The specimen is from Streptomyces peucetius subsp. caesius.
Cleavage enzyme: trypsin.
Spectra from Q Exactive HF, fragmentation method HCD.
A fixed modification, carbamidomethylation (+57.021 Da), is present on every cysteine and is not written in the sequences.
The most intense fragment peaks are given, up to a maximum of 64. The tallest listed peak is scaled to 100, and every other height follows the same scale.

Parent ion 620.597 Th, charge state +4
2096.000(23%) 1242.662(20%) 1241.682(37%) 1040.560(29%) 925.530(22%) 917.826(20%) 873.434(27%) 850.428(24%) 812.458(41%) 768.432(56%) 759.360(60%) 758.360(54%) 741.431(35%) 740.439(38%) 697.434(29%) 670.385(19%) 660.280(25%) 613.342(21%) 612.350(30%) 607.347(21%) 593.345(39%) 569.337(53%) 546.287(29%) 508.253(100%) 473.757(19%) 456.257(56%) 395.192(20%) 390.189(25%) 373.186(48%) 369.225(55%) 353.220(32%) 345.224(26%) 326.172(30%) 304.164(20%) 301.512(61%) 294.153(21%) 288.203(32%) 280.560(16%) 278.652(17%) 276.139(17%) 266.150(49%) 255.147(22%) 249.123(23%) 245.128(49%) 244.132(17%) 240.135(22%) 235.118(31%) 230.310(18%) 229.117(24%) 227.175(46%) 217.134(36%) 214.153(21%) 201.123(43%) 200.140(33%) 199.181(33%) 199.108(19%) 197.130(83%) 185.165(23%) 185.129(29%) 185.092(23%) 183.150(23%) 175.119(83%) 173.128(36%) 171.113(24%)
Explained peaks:
- 175.119: y1
- 255.147: y2-NH3
- 369.225: y3
- 373.186: internal PFQ
- 456.257: y4
- 569.337: y5
- 670.385: y12(2+)
- 697.434: y6
- 740.439: a7
- 768.432: b7
- 812.458: y7
- 925.530: y8
- 1040.560: y9
Leading candidate: SSLQRPVPFQVSLDLDKLSPPR 90%
Mods: none; Elemental formula: C111H183N31O33; Matched intensity: 26%; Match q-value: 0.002; Residues the ladder does not order: S1-V7, P8-Q10, V11-L13